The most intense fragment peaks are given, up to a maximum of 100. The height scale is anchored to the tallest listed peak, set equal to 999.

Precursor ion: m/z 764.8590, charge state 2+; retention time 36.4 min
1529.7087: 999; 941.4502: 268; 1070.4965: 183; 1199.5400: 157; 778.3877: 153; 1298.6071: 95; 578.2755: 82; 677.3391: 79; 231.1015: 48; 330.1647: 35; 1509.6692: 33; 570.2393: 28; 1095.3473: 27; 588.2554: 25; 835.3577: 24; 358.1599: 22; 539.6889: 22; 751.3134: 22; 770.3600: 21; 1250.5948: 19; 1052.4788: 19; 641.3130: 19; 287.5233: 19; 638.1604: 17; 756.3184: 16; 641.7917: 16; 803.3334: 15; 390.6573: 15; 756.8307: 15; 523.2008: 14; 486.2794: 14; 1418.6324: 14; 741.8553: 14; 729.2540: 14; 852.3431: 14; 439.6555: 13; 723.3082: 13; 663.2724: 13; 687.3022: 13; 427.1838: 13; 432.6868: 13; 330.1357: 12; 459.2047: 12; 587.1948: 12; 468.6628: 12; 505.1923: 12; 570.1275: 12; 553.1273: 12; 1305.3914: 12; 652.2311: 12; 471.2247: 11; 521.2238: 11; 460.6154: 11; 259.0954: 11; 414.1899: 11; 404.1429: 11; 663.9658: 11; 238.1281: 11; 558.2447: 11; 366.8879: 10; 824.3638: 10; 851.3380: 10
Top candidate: TEVEEYTVDNTTK
ID confidence: strong
Chemical formula: C64H101N15O28
Monoisotopic mass: 1527.6940 Da
Error: +6.1 ppm
Share of listed intensity explained: 44%
Backbone bonds with an ion: 7 of 12
Protein: Uncharacterized protein YbiU (ybiU, P75791)
Location: 241-253
Taxon: Escherichia coli
Identified fragments: {"231.1015": "b2", "330.1647": "b3", "358.1599": "internal EVE", "459.2047": "b4", "471.2247": "y8^2+", "521.2238": "internal VEEY", "523.2008": "internal EEYT", "570.2393": "b5-H2O", "578.2755": "y5", "588.2554": "b5", "677.3391": "y6", "751.3134": "b6", "778.3877": "y7", "941.4502": "y8", "1052.4788": "y9-H2O", "1070.4965": "y9", "1199.5400": "y10", "1298.6071": "y11"}

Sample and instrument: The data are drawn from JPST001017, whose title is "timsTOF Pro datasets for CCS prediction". Derived from Escherichia coli. Proteolysis was carried out with trypsin. The mass spectrometer used for acquisition was timsTOF Pro.